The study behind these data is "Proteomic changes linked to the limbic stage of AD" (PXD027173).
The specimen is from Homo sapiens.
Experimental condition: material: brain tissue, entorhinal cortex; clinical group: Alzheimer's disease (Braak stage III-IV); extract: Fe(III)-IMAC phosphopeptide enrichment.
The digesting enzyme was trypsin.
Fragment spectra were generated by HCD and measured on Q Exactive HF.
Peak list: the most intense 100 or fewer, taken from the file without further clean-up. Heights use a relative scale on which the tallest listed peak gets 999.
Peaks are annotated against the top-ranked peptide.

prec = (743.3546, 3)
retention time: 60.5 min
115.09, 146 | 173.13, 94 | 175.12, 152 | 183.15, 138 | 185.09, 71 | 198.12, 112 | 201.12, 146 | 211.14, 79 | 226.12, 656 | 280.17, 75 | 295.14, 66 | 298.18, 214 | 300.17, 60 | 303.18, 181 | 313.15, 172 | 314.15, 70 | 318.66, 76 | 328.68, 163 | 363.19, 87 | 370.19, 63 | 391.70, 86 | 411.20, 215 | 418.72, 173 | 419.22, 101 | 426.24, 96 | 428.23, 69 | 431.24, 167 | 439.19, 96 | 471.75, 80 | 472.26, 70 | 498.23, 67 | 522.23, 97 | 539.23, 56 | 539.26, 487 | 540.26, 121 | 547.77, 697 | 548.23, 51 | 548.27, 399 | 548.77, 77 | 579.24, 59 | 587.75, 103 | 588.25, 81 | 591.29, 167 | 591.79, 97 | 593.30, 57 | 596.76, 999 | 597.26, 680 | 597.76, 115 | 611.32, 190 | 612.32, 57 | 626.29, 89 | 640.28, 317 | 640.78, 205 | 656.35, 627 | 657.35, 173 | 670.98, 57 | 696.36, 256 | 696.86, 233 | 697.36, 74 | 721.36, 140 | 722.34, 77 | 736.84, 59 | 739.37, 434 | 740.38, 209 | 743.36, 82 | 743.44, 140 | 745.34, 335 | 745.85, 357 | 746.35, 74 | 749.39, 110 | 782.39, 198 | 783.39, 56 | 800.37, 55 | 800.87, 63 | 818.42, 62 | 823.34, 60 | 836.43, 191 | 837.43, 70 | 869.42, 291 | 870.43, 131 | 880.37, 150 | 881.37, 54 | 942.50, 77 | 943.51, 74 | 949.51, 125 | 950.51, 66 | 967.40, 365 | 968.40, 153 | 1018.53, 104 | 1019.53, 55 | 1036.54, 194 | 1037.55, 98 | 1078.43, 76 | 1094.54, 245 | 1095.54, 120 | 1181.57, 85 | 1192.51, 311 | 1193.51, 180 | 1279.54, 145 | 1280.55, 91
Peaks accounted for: 175.12 y1 +R; 303.18 y2 +Q; 431.24 y3 +Q; 656.35 y5 +PQ; 328.68 y5^2; 823.34 y6 +S(+79.97); 880.37 y7 +G; 967.40 y8 +S; 548.23 y9^2 +Q; 1192.51 y10 +P; 596.76 y10^2; 1279.54 y11 +S; 640.28 y11^2; 745.34 y13^2 +PL; 201.12 b2 +LS; 298.18 b3 +P; 426.24 b4 +Q; 611.32 b6 +GQ; 739.37 b7 +Q; 836.43 b8 +P; 949.51 b9 +L; 1036.54 b10 +S; 363.19 y6-H3PO4^2; 782.39 y7-H3PO4; 391.70 y7-H3PO4^2; 869.42 y8-H3PO4; 1078.43 y9-NH3; 539.23 y9-H2O^2; 1094.54 y10-H3PO4; 547.77 y10-H3PO4^2; 587.75 y10-H2O^2; 1181.57 y11-H3PO4; 591.29 y11-H3PO4^2; 696.36 y13-H3PO4^2; 800.37 y14-H2O^2; 800.87 y14-NH3^2; 280.17 b3-H2O; 593.30 b6-H2O; 721.36 b7-H2O; 722.34 b7-NH3; 818.42 b8-H2O; 1018.53 b10-H2O; 173.13 a2; 743.36 parent^3; 183.15 internal-PL-CO; 185.09 internal-SP; 198.12 internal-PQ-CO; 211.14 internal-PL; 226.12 internal-PQ; 295.14 internal-SPQ-H2O; 313.15 internal-SPQ; 314.15 internal-QGQ; 411.20 internal-PQGQ; 539.26 internal-PQGQQ; 540.26 internal-PQGQQ 13C; 548.27 y10-H3PO4^2 13C; 548.77 y10-H3PO4^2 13C2; 588.25 y10-H2O^2 13C; 591.79 y11-H3PO4^2 13C; 597.26 y10^2 13C; 597.76 y10^2 13C2; 612.32 b6 13C; 640.78 y11^2 13C; 657.35 y5 13C; 696.86 y13-H3PO4^2 13C; 697.36 y13-H3PO4^2 13C2; 740.38 b7 13C; 745.85 y13^2 13C; 746.35 y13^2 13C2; 783.39 y7-H3PO4 13C; 837.43 b8 13C; 870.43 y8-H3PO4 13C; 881.37 y7 13C; 950.51 b9 13C; 968.40 y8 13C; 1019.53 b10-H2O 13C; 1037.55 b10 13C; 1095.54 y10-H3PO4 13C; 1193.51 y10 13C; 1280.55 y11 13C
Assignment: LSPQGQQPLSPQSGS(+79.97)PQQQR (confident)
PTMs: phosphorylation on S15
Theoretical neutral mass: 2227.0383 Da
Precursor error: +1.7 ppm
Explained intensity: 89%
Organism: Homo sapiens
Residues the ladder does not order: L1-S2, G5-Q6, P16-Q17